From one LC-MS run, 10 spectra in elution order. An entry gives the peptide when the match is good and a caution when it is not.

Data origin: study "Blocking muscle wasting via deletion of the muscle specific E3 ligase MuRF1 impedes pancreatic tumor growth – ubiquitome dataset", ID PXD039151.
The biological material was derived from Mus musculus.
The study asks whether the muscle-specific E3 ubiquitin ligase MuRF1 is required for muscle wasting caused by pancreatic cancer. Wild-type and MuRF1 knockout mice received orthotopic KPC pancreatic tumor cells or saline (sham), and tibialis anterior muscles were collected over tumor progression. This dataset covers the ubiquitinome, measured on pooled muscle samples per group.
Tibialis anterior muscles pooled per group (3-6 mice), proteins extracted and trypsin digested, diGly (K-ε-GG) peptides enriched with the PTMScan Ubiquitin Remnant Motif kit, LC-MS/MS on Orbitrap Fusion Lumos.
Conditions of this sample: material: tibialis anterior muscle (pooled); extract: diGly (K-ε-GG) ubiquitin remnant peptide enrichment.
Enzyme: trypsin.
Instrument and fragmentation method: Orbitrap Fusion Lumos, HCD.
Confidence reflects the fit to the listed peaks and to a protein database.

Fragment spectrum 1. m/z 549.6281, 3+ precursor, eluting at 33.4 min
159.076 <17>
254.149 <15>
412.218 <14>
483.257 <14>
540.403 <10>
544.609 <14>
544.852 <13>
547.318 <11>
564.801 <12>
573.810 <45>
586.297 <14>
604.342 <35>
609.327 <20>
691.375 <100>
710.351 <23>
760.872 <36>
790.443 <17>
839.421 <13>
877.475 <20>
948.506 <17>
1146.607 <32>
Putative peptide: GTGTLAPTASVSGSK[GG]AK (very high)
Matched intensity: 75% | Protein: Reticulon-2 (Rtn2, O70622) | Protein positions: 453-469
Interpreted peaks: b(2) (159.076); b(5)-H2O (412.218); b(6)-H2O (483.257); y(4) (547.318); y(11)-H2O++ (564.801); y(11)++ (573.810); y(5) (604.342); y(12)++ (609.327); y(6) (691.375); y(7) (790.443); b(10)-H2O (839.421); y(8) (877.475); y(9) (948.506); y(11) (1146.607)

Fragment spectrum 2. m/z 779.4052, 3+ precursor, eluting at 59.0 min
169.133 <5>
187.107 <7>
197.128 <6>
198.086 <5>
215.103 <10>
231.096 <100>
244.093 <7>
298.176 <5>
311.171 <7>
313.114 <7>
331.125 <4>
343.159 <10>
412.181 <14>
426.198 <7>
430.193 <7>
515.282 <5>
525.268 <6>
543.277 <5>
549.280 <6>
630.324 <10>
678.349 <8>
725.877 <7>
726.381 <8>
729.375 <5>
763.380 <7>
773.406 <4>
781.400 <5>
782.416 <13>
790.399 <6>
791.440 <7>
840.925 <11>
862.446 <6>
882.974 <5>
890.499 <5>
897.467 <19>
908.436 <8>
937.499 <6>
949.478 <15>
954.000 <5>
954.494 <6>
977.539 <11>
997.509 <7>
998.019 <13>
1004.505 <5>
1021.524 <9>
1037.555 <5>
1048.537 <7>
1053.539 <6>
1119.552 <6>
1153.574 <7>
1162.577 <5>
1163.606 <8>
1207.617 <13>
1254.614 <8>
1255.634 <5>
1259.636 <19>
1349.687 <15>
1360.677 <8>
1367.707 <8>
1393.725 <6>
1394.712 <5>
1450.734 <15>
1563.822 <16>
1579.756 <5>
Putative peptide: VDQSILTGESVSVIKHTDPVPD (very high)
Matched intensity: 52%
Interpreted peaks: int(PV-CO) (169.133); a(2) (187.107); int(PV) (197.128); b(2) (215.103); y(2) (231.096); int(DQ) (244.093); int(DQS-H2O) (313.114); int(DQS) (331.125); b(3) (343.159); b(4)-H2O (412.181); b(4) (430.193); a(5) (515.282); b(5)-H2O (525.268); b(5) (543.277); p-H2O+++ (773.406); y(15)-H2O++ (781.400); y(15)++ (790.399); y(16)++ (840.925); y(17)++ (897.467); y(8) (908.436); y(18)++ (954.000); y(18)++ isotope (954.494); y(19)++ (997.509); y(19)++ isotope (998.019); y(9)-NH3 (1004.505); y(9) (1021.524); b(20)++ (1053.539); y(11) (1207.617); y(13) (1393.725)

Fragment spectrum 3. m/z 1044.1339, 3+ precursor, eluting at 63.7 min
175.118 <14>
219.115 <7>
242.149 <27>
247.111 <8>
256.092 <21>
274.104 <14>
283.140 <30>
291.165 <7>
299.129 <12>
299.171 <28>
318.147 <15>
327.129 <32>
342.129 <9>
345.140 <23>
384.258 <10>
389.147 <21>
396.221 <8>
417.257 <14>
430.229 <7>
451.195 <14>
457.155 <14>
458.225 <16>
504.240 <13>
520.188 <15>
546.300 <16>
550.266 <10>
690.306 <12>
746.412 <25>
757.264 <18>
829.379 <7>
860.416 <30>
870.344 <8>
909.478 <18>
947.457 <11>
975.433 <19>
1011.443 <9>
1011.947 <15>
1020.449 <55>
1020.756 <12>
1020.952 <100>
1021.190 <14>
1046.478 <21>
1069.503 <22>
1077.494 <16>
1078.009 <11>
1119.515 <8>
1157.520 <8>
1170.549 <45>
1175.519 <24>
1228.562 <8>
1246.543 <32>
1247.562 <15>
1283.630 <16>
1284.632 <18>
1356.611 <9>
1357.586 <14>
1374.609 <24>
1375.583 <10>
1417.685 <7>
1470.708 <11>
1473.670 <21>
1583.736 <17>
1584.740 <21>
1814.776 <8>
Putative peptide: ADSAIMSWDIPEDDGGGEITC[Carbamidomethyl]YSIEK[GG]R with an M+1 precursor (very high)
Matched intensity: 50% | Protein: Titin (Ttn, A2ASS6) | Protein positions: 29460-29486
Interpreted peaks: y(1) (175.118); b(3)-H2O (256.092); b(3) (274.104); b(4)-H2O (327.129); int(PED) (342.129); b(4) (345.140); int(SWD) (389.147); y(2) (417.257); a(5) (430.229); int(PEDD) (457.155); b(5) (458.225); int(MSWD) (520.188); y(3) (546.300); y(5) (746.412); y(6) (909.478); y(17)-H2O++ (1011.443); y(17)-NH3++ (1011.947); y(17)++ (1020.449); y(17)++ isotope (1020.952); y(7) (1069.503); y(8) (1170.549); y(9) (1283.630); y(9) isotope (1284.632); y(13) (1583.736); y(13) isotope (1584.740)

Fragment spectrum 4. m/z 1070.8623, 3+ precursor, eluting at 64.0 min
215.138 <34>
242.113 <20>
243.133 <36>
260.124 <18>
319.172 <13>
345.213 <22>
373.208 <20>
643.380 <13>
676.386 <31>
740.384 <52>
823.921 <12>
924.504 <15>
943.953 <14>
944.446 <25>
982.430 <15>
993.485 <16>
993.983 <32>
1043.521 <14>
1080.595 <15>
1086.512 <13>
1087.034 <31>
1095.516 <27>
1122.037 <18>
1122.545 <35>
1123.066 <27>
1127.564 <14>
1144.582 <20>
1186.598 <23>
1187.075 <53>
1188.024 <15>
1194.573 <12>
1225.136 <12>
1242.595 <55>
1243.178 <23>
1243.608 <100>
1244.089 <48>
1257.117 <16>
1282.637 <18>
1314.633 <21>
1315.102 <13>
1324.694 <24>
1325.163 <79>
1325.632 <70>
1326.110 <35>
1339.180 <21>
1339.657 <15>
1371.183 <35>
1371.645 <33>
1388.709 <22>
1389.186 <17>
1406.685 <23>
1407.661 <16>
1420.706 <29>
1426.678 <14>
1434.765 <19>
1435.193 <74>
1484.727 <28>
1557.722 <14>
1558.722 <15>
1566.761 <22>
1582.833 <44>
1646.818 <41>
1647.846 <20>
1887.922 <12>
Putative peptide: ELVGYYIEASVVGSGKWEPC[Carbamidomethyl]NNN[Deamidated]PVKGSR (very low); else ELVGYYIEASVVGSGKWEPC[Carbamidomethyl]NN[Deamidated]NPVKGSR (very low); else ELVGYYIEASVVGSGKWEPC[Carbamidomethyl]N[Deamidated]NNPVKGSR (very low); else ELVGYYIEASVVGSGKWEPC[Carbamidomethyl]NNNPVKGSR with an M+1 precursor (very low)
Protein: Myomesin-1 (Myom1, Q62234) | Protein positions: 747-775
Interpreted peaks, taking the likeliest candidate: a(2) (215.138); b(2) (243.133); y(3) (319.172); y(17)++ (944.446); y(18)++ (993.983); y(19)++ (1043.521); y(20)++ (1087.034); y(21)++ (1122.545); y(22)++ (1187.075); y(11) (1243.608); y(24)++ (1325.163); y(25)++ (1406.685); y(26)-NH3++ (1426.678); y(26)++ (1435.193); y(27)++ (1484.727); y(13) (1558.722)

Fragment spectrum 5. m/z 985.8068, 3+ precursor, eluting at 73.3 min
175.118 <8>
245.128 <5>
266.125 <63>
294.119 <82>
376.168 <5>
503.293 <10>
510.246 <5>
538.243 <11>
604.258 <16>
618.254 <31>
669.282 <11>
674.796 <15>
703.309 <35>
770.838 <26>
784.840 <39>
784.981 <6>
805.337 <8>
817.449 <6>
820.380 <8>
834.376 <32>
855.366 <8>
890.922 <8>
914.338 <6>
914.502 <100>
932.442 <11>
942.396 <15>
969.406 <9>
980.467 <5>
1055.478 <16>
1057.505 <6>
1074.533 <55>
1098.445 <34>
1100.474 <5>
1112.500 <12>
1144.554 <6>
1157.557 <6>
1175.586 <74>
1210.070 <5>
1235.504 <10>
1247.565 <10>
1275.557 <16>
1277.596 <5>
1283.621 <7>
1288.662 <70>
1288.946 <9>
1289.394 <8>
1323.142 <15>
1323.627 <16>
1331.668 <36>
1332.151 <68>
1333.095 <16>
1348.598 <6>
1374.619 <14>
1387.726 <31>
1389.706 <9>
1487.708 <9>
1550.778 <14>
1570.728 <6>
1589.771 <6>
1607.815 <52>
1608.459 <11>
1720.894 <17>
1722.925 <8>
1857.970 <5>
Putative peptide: [Formyl]-AGHPFMWNEHLGYVLTC[Carbamidomethyl]PSNLGTGLR (moderate)
Interpreted peaks: y(1) (175.118); int(PF) (245.128); a(3) (266.125); b(3) (294.119); int(PFM) (376.168); y(5) (503.293); a(5) (510.246); b(5) (538.243); b(10)++ (618.254); b(6) (669.282); b(11)++ (674.796); b(12)++ (703.309); b(13)++ (784.840); int(PFMWNE) (805.337); y(8) (817.449); b(14)++ (834.376); b(7) (855.366); b(15)++ (890.922); y(9) (914.502); b(16)-H2O++ (932.442); b(8) (969.406); y(10)-NH3 (1057.505); y(10) (1074.533); b(9) (1098.445); y(11)-H2O (1157.557); y(11) (1175.586); b(10) (1235.504); y(12) (1288.662); y(23)-NH3++ (1323.142); y(23)++ (1331.668); b(11) (1348.598); y(13) (1387.726); y(14) (1550.778); y(15) (1607.815); y(16) (1720.894); y(17) (1857.970)

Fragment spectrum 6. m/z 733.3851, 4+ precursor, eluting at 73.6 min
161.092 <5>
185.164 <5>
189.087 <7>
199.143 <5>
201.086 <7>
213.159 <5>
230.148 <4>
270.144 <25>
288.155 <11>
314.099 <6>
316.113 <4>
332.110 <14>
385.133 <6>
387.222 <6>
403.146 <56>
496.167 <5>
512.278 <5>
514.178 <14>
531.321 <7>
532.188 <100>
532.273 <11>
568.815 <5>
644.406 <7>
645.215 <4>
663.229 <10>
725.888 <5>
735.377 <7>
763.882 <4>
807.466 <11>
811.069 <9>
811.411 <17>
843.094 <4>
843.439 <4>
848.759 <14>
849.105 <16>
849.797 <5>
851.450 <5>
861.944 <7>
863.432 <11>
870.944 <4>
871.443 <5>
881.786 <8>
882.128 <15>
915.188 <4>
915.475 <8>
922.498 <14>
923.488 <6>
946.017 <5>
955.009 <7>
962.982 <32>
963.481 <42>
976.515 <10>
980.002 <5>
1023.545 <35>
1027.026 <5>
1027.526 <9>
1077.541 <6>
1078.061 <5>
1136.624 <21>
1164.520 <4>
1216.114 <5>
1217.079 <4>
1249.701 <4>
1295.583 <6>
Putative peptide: TSVVLSW[Trp->Kynurenin]TKPDFDGGSIITDYLVERK (high)
Matched intensity: 43% | Protein: Titin (Ttn, A2ASS6) | Protein positions: 29266-29291
Interpreted peaks: a(2) (161.092); b(2) (189.087); b(3)-H2O (270.144); b(3) (288.155); b(4) (387.222); y(8)++ (512.278); y(4) (531.321); y(9)++ (568.815); y(5) (644.406); y(13)++ (725.888); y(6) (807.466); y(21)+++ (811.069); y(22)+++ (848.759); y(23)+++ (881.786); y(23)+++ isotope (882.128); y(7) (922.498); y(17)++ (962.982); y(17)++ isotope (963.481); y(8) (1023.545); y(18)++ (1027.026); y(18)++ isotope (1027.526); y(19)++ (1077.541); y(9) (1136.624); y(21)++ (1216.114); y(10) (1249.701)

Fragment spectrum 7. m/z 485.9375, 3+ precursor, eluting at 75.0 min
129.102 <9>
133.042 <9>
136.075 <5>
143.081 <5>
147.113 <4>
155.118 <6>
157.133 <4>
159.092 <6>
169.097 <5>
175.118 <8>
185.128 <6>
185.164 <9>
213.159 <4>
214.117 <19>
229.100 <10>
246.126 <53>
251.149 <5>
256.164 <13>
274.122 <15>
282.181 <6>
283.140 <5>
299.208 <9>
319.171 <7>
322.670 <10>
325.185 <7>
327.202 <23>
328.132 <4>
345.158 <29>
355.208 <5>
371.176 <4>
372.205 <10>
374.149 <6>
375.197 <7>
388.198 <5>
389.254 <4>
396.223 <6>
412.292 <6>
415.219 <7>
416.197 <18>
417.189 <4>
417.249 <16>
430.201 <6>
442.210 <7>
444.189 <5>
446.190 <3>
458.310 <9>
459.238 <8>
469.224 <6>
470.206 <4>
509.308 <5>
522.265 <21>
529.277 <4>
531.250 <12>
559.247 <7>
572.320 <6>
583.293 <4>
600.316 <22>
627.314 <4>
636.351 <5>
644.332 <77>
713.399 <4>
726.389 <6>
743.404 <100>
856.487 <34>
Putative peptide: C[Carbamidomethyl]LAAALIVLTE[Dehydrated]SGR (low); else C[Carbamidomethyl]LAAALIVLT[Dehydrated]ESGR (low); else C[Carbamidomethyl]LAAALIVLTES[Dehydrated]GR (very low)
Protein: Isoform M1 of Pyruvate kinase PKM (Pkm, P52480-2) | Protein positions: 423-436
Interpreted peaks, taking the likeliest candidate: a(1) (133.042); int(AA) (143.081); int(LA-CO) (157.133); y(1) (175.118); int(LA) (185.128); int(IV-CO) (185.164); int(IV) (213.159); int(AAA) (214.117); a(2) (246.126); int(LAA) (256.164); b(2) (274.122); y(3) (319.171); y(6)++ (322.670); int(LAAA) (327.202); b(3) (345.158); y(7)++ (372.205); a(4) (388.198); b(4) (416.197); y(4) (430.201); b(5)-H2O (469.224); y(5) (531.250); a(6) (572.320); b(6) (600.316); y(6)-NH3 (627.314); y(6) (644.332); b(7) (713.399); y(7) (743.404); y(8) (856.487)

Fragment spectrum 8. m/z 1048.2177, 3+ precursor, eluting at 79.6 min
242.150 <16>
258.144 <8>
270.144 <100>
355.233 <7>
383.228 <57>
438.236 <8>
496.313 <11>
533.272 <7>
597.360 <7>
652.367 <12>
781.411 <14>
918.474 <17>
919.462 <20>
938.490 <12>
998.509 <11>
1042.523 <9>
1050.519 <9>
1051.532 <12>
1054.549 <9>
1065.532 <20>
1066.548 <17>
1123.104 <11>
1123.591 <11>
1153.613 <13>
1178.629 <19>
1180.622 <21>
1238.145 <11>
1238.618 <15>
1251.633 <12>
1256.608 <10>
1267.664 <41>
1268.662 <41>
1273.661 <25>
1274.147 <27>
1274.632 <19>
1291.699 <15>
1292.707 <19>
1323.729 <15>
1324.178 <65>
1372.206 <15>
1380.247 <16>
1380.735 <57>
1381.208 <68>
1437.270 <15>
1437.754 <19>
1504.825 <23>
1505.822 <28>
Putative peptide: [Formyl]-QLLLTADDRVNPC[Carbamidomethyl]IGGVILFHETLYEK (high)
Matched intensity: 63% | Protein: Fructose-bisphosphate aldolase (Aldoart1, A6ZI46) | Protein positions: 116-142
Interpreted peaks: a(2) (242.150); y(2)-H2O (258.144); b(2) (270.144); a(3) (355.233); b(3) (383.228); b(4) (496.313); b(5) (597.360); y(7) (919.462); y(16)++ (938.490); p-NH3+++ (1042.523); b(9) (1054.549); y(8) (1066.548); y(19)++ (1123.104); b(10) (1153.613); y(20)++ (1180.622); y(21)++ (1238.145); b(11) (1267.664); b(11) isotope (1268.662); y(22)++ (1273.661); y(10) (1292.707); y(23)++ (1324.178); y(24)-NH3++ (1372.206); y(24)++ (1380.735); y(25)++ (1437.270); y(13) (1505.822)

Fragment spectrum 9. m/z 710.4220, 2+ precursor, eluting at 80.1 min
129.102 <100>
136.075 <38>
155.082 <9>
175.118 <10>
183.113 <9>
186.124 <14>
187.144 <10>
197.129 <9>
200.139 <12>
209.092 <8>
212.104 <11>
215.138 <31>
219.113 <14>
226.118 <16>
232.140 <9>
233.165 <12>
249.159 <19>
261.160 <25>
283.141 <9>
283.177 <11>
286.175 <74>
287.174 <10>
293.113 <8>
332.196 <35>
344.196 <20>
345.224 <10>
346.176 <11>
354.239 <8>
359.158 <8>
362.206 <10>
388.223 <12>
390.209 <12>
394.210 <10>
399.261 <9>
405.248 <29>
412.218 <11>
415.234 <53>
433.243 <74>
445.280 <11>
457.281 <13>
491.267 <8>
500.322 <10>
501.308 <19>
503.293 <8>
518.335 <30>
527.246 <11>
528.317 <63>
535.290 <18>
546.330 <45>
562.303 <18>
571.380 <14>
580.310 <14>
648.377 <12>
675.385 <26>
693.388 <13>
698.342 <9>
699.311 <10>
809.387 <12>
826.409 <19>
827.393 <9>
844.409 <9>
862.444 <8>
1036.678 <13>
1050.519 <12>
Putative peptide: unassigned

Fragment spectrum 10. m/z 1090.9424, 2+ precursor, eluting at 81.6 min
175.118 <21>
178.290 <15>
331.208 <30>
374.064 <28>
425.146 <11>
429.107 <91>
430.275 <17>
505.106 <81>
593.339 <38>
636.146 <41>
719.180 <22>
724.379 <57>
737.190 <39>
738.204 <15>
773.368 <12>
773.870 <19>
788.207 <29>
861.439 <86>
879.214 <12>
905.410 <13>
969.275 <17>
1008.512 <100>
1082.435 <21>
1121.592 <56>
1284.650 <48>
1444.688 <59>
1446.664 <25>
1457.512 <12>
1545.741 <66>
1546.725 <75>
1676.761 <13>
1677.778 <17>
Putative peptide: C[Pyro-carbamidomethyl]DDMMTC[Carbamidomethyl]YLFHMYVGVR (moderate)
Interpreted peaks: y(1) (175.118); y(3) (331.208); b(3) (374.064); int(TC[Carbamidomethyl]Y) (425.146); y(4) (430.275); b(4) (505.106); y(5) (593.339); b(5) (636.146); b(6)-H2O (719.180); y(6) (724.379); b(6) (737.190); y(12)++ (773.368); y(12)++ isotope (773.870); y(7) (861.439); b(7)-H2O (879.214); y(8) (1008.512); p-NH3++ (1082.435); y(9) (1121.592); y(10) (1284.650); y(11) (1444.688); b(11) (1457.512); y(12) (1545.741); y(13) (1676.761); y(13) isotope (1677.778)